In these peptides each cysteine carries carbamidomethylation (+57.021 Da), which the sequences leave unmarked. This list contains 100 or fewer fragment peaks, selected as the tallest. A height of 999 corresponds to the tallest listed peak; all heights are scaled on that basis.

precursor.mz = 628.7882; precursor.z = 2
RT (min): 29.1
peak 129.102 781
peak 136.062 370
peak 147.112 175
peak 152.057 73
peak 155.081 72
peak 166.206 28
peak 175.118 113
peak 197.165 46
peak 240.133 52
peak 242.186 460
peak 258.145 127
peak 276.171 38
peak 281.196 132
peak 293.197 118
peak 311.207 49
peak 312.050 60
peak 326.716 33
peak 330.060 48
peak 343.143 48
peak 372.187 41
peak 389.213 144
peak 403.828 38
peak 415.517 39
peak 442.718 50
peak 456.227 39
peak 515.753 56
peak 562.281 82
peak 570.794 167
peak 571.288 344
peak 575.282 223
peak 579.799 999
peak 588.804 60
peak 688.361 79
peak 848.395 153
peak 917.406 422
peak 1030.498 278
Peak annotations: y1 +K at 147.112, y3 +NQ at 389.213, y5 +GE at 575.282, y6 +L at 688.361, y7 +C at 848.395, b2 +KL at 242.186, y1-H2O at 129.102, y2-NH3 at 258.145, y3-NH3 at 372.187, y8-H3PO4 at 917.406, y9-H3PO4 at 1030.498, y9-H3PO4^2 at 515.753, b3-H3PO4 at 311.207, b8-H3PO4^2 at 442.718, p-H3PO4^2 at 579.799
Peptide: KLS[Phospho]CLGENQK
P(correct): 99%
Chemical formula: C48H86N15O20PS
Calculated mass: 1255.5632 Da
Explained intensity: 67%
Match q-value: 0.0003
Source protein: Germinal center-associated signaling and motility-like protein (GCSAML, Q5JQS6)
Stretches of unproven order: K1-L2, G6-E7, N8-Q9

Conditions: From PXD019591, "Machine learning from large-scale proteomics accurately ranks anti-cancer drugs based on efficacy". The sample was obtained from Homo sapiens. The sample: material: cancer cell line. Peptides were produced with trypsin as the protease. The instrument in this experiment was Q Exactive Plus.